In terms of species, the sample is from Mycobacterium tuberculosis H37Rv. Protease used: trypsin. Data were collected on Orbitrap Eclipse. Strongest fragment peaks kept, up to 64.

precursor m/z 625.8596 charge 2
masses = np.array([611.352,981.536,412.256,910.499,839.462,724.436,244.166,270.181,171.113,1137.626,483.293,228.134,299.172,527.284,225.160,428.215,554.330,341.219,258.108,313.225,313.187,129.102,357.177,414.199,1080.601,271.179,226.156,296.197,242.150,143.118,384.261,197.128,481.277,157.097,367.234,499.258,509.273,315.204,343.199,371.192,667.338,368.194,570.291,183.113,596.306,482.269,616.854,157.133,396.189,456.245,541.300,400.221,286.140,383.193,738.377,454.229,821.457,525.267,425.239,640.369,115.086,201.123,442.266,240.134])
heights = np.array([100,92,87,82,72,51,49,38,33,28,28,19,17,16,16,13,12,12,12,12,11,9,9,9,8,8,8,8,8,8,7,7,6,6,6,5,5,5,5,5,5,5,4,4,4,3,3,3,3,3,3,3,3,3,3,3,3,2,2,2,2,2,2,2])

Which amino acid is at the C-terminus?
K (lysine).

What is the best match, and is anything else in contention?
* IGVAADIGAAPAPK | 0.99

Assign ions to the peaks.
y1-H2O at 129.102, a2 at 143.118, GV internal at 157.097, b2 at 171.113, y2-H2O at 226.156, GVA internal at 228.134, AAP internal at 240.134, VAA internal at 242.150, y2 at 244.166, AAD internal at 258.108, b3 at 270.181, DIG internal at 286.140, GVAA internal at 299.172, IGAA internal at 313.187, a4 at 313.225, y3 at 315.204, b4 at 341.219, VAAD internal at 357.177, AADI internal at 371.192, a5 at 384.261, b5 at 412.256, y11-H2O^2 at 482.269, y5 at 483.293, b6-H2O at 509.273, b6 at 527.284, y6 at 554.330, y7 at 611.352, prec-H2O^2 at 616.854, b7 at 640.369, y8 at 724.436, b10-H2O at 821.457, b10 at 839.462, y10 at 910.499, y11 at 981.536, y12 at 1080.601, y13 at 1137.626

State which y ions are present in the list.
y2, y3, y5, y6, y7, y8, y10, y11, y12 and y13.

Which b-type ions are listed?
b2, b3, b4, b5, b6, b7 and b10.